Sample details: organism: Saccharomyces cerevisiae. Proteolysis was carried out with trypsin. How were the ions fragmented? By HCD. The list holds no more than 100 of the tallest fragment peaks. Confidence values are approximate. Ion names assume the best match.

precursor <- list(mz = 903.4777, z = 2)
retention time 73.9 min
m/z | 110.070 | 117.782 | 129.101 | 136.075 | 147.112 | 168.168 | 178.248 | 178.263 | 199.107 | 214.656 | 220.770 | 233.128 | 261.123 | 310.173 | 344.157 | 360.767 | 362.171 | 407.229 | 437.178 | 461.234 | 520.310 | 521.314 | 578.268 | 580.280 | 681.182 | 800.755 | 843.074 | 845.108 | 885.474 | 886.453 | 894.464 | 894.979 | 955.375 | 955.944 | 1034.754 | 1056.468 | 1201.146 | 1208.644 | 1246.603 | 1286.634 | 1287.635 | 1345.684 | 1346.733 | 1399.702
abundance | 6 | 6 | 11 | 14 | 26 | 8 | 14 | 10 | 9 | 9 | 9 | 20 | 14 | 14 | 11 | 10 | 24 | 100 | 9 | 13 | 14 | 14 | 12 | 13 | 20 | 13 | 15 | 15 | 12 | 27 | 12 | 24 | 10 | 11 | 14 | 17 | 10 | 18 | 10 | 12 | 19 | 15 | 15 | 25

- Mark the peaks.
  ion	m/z
y1+	147.112
y2+	310.173
y3+	407.229
y4+	520.310
y11+	1208.644
y12+	1345.684
b2+	199.107
b3+	362.171
b4+	461.234
b12+	1286.634
b13+	1399.702
y1-H2O+	129.101
b3-H2O+	344.157
b5-H2O+	580.280
b10-H2O+	1056.468
b11-H2O++	578.268
p-H2O++	894.464
internal-PY-CO	233.128
internal-PY	261.123
imm(H)	110.070
imm(Y)	136.075

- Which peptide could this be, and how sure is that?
  TPYVHSNSTSVILPYK, probability 99%

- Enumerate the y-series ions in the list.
  y1, y2, y3, y4, y11 and y12.

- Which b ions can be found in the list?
  b2, b3, b4, b12 and b13.